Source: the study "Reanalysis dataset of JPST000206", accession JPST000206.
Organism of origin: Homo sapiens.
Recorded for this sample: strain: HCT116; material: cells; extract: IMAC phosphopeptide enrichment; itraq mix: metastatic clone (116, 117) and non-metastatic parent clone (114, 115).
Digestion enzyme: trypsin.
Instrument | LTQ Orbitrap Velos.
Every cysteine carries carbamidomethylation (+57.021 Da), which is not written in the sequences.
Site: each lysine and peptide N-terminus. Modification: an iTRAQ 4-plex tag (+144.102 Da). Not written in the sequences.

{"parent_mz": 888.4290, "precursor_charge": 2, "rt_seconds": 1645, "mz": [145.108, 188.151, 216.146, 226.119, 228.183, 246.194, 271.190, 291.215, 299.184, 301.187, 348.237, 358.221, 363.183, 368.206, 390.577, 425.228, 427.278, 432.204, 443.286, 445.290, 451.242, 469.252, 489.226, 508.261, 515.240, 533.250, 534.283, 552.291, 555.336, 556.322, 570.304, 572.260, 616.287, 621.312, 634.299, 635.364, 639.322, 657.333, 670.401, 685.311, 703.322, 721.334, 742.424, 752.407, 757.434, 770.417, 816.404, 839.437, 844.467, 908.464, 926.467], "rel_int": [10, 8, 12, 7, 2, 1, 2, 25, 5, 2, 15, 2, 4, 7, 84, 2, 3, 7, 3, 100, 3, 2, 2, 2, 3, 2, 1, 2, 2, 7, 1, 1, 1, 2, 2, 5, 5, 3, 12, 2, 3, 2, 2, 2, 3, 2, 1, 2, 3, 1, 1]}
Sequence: AM[Oxidation]S[Phospho]TTSISSPQPGK, 0.75; alternatively AM[Oxidation]ST[Phospho]TSISSPQPGK, 0.10; alternatively AM[Oxidation]STT[Phospho]SISSPQPGK, 0.05; alternatively AM[Oxidation]STTS[Phospho]ISSPQPGK, 0.05
Same sequence; the site is what is uncertain.
Protein match: Drebrin-like protein (DBNL, Q9UJU6) | Location: 267-280 | Precursor neutral mass: 1774.843 Da
What each peak is under the best match: 445.290 = y3, 291.215 = y1, 348.237 = y2, 670.401 = y5, 216.146 = b1, 145.108 = whole tag, 188.151 = a1, 556.322 = y4-17, 432.204 = b3-98, 226.119 = internal PQ, 299.184 = b2-64, 363.183 = b2, 757.434 = y6, 427.278 = y3-18, 844.467 = y7, 721.334 = b6-98, 533.250 = b4-98, 839.437 = prec-98^2+, 555.336 = y4-18, 634.299 = b5-98